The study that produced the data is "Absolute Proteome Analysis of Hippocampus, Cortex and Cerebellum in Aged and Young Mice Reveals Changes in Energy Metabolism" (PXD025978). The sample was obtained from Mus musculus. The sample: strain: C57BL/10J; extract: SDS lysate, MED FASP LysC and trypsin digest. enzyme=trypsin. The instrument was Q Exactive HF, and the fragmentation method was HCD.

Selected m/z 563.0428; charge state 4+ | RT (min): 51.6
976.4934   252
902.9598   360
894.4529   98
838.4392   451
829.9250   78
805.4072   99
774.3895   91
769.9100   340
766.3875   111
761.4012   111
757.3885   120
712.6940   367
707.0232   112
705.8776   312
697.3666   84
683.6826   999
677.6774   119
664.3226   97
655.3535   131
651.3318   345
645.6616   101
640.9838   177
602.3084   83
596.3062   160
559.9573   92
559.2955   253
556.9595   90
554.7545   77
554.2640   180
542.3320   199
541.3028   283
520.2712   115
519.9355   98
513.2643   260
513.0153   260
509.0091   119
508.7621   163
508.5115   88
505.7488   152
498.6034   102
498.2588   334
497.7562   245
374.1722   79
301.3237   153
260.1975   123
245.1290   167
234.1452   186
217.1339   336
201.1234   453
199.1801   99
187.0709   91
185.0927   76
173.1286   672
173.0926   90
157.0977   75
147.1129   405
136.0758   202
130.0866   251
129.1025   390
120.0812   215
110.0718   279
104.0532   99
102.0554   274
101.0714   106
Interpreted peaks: imm(Q) (101.0714); imm(E) (102.0554); imm(H) (110.0718); imm(F) (120.0812); y1-H2O (129.1025); y1-NH3 (130.0866); imm(Y) (136.0758); y1 (147.1129); int SP-CO (157.0977); a2 (173.1286); int SP (185.0927); b2 (201.1234); int PF-CO (217.1339); int PF (245.1290); y2 (260.1975); int PFE (374.1722); y16^4+ (513.0153); y16^4+ iso1 (513.2643); y13^3+ (559.2955); y14^3+ (602.3084); y15^3+ (651.3318); y10^2+ (655.3535); y16^3+ (683.6826); y11-NH3^2+ (697.3666); y11^2+ (705.8776); y17^3+ (712.6940); y12-NH3^2+ (761.4012); y12^2+ (769.9100); y13-NH3^2+ (829.9250); y13^2+ (838.4392); y14-NH3^2+ (894.4529); y14^2+ (902.9598); y15^2+ (976.4934)
Proposed sequence: ISPFEHQTYCQRTLREIK (prob. 99%)
Modifications: none; Molecular formula: C99H157N29O29S; Monoisotopic mass: 2248.1423 Da; Precursor error: -0.1 ppm; Residues whose order the peaks leave open: Y9-E16